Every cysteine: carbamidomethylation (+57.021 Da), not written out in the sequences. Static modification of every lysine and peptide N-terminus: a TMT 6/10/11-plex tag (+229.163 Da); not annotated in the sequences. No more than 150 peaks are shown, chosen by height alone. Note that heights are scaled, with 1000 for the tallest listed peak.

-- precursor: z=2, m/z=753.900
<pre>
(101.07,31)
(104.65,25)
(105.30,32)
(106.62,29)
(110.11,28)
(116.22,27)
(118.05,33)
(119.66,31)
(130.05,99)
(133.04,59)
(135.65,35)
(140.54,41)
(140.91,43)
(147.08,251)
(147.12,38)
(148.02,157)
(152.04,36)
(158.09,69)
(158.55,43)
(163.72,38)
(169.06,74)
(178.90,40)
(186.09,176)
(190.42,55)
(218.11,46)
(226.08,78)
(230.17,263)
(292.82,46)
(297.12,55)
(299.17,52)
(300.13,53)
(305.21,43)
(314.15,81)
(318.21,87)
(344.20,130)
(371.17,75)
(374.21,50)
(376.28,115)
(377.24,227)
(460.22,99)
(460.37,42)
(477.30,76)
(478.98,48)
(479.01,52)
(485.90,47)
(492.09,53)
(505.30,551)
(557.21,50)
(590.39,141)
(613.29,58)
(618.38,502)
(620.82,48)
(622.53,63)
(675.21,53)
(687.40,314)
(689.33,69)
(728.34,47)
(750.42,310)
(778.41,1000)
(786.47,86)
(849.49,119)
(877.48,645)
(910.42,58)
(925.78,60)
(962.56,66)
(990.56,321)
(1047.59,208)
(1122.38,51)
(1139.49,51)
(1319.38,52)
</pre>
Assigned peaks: y1 +Q (147.08), y2 +A (218.11), b1 +F (377.24), b2 +Q (505.30), b3 +L (618.38), b4 +C (778.41), b5 +V (877.48), b6 +L (990.56), b7 +G (1047.59), y3-H2O (314.15), y6-NH3 (613.29), a2 (477.30), a3 (590.39), a4 (750.42), a5 (849.49), a6 (962.56), internal GQ-CO (158.09), internal GQ (186.09), internal LGQ (299.17), internal GQN (300.13), internal GQNA (371.17), imm(Q) (101.07), imm(C(cam)) (133.04), intact tag (230.17)
Matches: {"FQLCVLGQNAQ": "near certain, 99%"}
Elemental formula: C63[13C]4H108N17[15N]O19S
Calculated mass: 1505.7863 Da
Intensity explained: 65%
Cleavages seen: 9 of 10
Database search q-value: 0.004
Observed mass: 1505.785 Da
Termini: one end was not made by the enzyme

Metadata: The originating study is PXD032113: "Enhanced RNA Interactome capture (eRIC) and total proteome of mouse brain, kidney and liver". Sample species: Mus musculus. Recorded for this sample: strain: C57BL/6J; genotype: wild type. Protease used: trypsin. The mass spectrometer used for acquisition was Orbitrap Fusion Lumos.